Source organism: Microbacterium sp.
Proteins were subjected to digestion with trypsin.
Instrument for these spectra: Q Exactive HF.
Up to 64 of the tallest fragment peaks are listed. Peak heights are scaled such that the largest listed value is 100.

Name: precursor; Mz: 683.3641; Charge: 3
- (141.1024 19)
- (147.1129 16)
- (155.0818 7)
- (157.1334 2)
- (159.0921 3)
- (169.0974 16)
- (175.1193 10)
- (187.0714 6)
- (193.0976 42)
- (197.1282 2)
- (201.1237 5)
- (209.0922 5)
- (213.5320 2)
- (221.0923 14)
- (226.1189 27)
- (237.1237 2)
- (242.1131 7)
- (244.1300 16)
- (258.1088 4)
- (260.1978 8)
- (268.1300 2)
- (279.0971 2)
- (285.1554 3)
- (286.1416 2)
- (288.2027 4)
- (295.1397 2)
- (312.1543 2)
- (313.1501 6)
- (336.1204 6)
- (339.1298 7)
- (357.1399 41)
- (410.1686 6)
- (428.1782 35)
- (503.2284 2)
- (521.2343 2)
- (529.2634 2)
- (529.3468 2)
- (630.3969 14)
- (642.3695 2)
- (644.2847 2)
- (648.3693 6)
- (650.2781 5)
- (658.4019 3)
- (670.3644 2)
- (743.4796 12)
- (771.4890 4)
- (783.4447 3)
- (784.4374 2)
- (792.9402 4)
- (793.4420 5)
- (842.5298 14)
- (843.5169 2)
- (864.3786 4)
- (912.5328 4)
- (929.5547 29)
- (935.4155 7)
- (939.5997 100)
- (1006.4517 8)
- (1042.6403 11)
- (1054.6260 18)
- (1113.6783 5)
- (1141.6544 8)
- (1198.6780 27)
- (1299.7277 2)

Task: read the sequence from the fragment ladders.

For the precursor at m/z 683.3641 in charge state 3+, the neutral mass is 2047.070 Da.

From a start of water plus a proton (19.018), the y ions read from the C-terminal end:
y1 147.1129: +128.0951 = K
y2 260.1978: +113.0849 = L/I
y 658.4019: +398.2041 = a gap of unknown composition
y 771.4890: +113.0871 = L/I
y 842.5298: +71.0408 = A
y 929.5547: +87.0249 = S
y 1042.6403: +113.0856 = L/I
y 1113.6783: +71.0380 = A
y 1299.7277: +186.0494 = a mass that would fit A + D, or E + G
Last y ion to whole peptide (MH+): 748.35 = a gap of unknown composition

We read the b series from the N-terminus, starting from a proton (1.007):
b2 221.0923: +220.0850 = a mass that would fit G + Y
b3 336.1204: +115.0281 = D
b5 521.2343: +185.1139 = a mass that would fit G + K
b6 650.2781: +129.0438 = E
b8 864.3786: +214.1005 = a mass that would fit D + V
b9 935.4155: +71.0369 = A
b10 1006.4517: +71.0362 = A

From b 650.2781, y 1299.7277 and the neutral mass: 99.08 = V
From b 864.3786, y 1299.7277 and the neutral mass: 115.02 = D

Together the steps give (220.0850 Da)D(185.1139 Da)EVDAALSAL(398.2041 Da)LK, with each open stretch written as its mass. Read L as L or I.

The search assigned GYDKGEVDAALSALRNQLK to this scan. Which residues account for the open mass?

220.0850: GY, 220.085 by calculation
185.1139: KG, 185.116 by calculation
398.2041: RNQ, 398.203 by calculation
Calculated mass 2047.070 Da; observed 2047.070 Da.

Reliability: 99%
Annotation: y1 = 147.1129; a2 = 193.0976; b2 = 221.0923; internal-DAA = 258.1088; y2 = 260.1978; internal-GEV-H2O = 268.1300; internal-GEV = 286.1416; b3 = 336.1204; b5-H2O = 503.2284; b5 = 521.2343; b6 = 650.2781; y5 = 658.4019; y6 = 771.4890; y15-NH3++ = 784.4374; y15++ = 792.9402; y15++ iso1 = 793.4420; y7 = 842.5298; b8 = 864.3786; y8-NH3 = 912.5328; y8 = 929.5547; b9 = 935.4155; b10 = 1006.4517; y9 = 1042.6403; y10 = 1113.6783; y12 = 1299.7277
Likely interfering peptide: APGSDPVITQLLR (2+), giving b2 = 169.0974; y1 = 175.1193; b3 = 226.1189; y2 = 288.2027; b4 = 313.1501; b5 = 428.1782; y4 = 529.3468; y5 = 630.3969; y6 = 743.4796; y8 = 939.5997; y9 = 1054.6260; y10 = 1141.6544; y11 = 1198.6780